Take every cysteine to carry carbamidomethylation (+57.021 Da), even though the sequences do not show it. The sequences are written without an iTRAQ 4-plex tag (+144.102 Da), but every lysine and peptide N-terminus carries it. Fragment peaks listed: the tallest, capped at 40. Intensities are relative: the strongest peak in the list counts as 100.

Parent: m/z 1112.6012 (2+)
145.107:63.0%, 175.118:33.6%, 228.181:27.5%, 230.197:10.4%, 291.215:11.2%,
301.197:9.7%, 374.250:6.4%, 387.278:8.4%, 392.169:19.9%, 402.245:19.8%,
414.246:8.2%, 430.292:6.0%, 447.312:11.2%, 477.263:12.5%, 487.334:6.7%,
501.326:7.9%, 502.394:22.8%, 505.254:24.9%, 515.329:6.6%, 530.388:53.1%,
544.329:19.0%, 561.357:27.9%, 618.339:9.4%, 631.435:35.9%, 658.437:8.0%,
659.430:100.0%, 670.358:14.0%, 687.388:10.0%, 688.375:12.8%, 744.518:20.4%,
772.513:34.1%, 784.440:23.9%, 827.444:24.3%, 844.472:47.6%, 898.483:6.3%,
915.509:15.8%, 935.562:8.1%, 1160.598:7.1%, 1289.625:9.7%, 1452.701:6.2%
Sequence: LKEIYENMAPGENKR
Confidence in the match: 99%
Lower-ranked matches: none
Modifications: only the fixed ones
Monoisotopic mass: 2223.2047 Da
Precursor error: -7.6 ppm
Backbone bonds with an ion: 10 of 14
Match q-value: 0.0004
From protein: 26S proteasome non-ATPase regulatory subunit 2 (PSMD2, Q13200)
Protein positions: 106-120
Organism: Homo sapiens
Observed mass: 2223.188 Da
Assigned peaks: b3 = 659.430, intact tag = 145.107, b2 = 530.388, y6 = 844.472, a3 = 631.435, b4 = 772.513, y1 = 175.118, y3 = 561.357, y6-NH3 = 827.444, a2 = 502.394, a4 = 744.518, internal KE = 402.245, y3-NH3 = 544.329, y7 = 915.509, internal PGENK = 670.358, y2 = 447.312, a1 = 230.197, y10 = 1289.625, y9 = 1160.598, internal KEI = 515.329, internal KE-CO = 374.250, y7-NH3 = 898.483, y11 = 1452.701

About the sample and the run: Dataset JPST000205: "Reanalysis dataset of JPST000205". The biological source of the sample is Homo sapiens. Sample details: strain: HCT116; material: cells; health: colorectal cancer; itraq mix: metastatic clone (116, 117) vs non-metastatic parent clone (114, 115). Proteolysis was carried out with trypsin. Instrument of acquisition: LTQ Orbitrap Velos.